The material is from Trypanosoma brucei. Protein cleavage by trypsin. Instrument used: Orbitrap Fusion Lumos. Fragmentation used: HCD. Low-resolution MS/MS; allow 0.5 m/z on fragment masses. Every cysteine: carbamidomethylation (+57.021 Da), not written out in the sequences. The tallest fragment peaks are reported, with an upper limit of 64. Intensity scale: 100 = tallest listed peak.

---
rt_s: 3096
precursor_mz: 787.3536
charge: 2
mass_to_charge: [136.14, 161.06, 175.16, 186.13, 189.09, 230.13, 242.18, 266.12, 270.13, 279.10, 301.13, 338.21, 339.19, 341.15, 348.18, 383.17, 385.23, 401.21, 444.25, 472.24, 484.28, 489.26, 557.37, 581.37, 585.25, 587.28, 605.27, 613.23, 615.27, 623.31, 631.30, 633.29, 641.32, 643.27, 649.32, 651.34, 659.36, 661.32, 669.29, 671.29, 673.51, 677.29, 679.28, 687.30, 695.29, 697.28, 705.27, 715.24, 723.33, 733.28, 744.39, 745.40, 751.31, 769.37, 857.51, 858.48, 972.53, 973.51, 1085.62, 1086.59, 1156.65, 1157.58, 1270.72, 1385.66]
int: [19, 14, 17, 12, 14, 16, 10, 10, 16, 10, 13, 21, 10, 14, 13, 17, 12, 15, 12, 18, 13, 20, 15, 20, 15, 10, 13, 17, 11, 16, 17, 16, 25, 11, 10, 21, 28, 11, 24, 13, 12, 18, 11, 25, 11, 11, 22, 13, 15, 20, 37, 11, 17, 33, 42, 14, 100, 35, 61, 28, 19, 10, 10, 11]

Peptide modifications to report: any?
No, nothing to report.

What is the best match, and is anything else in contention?
1. GMDNAIDLYNEYR [confident, 99%]

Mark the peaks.
136.14 = Imm-Y; 161.06 = a2; 175.16 = y1; 189.09 = b2; 338.21 = y2; 401.21 = b4-NH3; 472.24 = b5-NH3; 489.26 = b5; 581.37 = y4; 585.25 = b6-NH3; 744.39 = y5; 745.40 = y5 13C; 857.51 = y6; 858.48 = y6 13C; 972.53 = y7; 973.51 = y7 13C; 1085.62 = y8; 1086.59 = y8 13C; 1156.65 = y9; 1157.58 = y9 13C; 1270.72 = y10; 1385.66 = y11

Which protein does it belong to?
Small ribosomal subunit protein uS5 C-terminal domain-containing protein (Tb10.70.0530, Q38AX6), residues 82 to 94.